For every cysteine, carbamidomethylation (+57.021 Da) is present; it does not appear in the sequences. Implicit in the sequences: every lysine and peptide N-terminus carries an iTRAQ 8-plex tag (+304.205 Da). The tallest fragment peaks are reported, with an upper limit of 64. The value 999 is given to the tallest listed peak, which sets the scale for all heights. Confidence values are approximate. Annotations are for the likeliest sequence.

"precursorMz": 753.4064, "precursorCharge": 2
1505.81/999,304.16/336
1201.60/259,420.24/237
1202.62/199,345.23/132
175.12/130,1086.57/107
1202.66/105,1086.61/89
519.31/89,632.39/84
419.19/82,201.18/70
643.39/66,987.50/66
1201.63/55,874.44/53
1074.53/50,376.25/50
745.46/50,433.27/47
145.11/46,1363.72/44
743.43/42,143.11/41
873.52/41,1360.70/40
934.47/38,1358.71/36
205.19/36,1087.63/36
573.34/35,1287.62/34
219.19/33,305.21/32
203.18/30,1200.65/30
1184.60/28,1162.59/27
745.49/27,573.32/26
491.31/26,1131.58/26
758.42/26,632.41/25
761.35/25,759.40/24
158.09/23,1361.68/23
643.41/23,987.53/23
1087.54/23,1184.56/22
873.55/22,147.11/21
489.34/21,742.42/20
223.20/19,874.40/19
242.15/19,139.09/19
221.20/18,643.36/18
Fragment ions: 175.12 is y1, 304.16 is y2, 419.19 is y3, 761.35 is y6, 874.44 is y7, 987.50 is y8, 1086.57 is y9, 420.24 is b1, 519.31 is b2, 632.39 is b3, 745.49 is b4, 873.55 is b5, 1087.63 is b7, 1202.66 is b8, 158.09 is y1-NH3, 491.31 is a2, 1505.81 is precursor
Best match: DVLLQVDDER
Probability: 99%
Elemental formula: C57[13C]7H108N17[15N]O23
Theoretical neutral mass: 1504.8040 Da
Precursor error: -3.8 ppm
Intensity explained: 54%
Bonds covered: 8 of 9
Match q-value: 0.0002
Protein: Myosin-9 (MYH9, A0ABI7YXZ1)
Residues: 1867-1876
Order taken from the database: V6-D7

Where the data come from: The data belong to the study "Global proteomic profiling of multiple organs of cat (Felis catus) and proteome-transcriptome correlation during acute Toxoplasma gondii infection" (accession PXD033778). The sample derives from Felis catus. Cats were orally infected with Toxoplasma gondii PRU cysts or given PBS, and six organs were harvested on day 7 post-infection. iTRAQ 8-plex proteomics compared infected and control cats in each organ. Recorded for this sample: time: 7 days post-infection. Digest: trypsin. MS/MS acquired on TripleTOF 5600.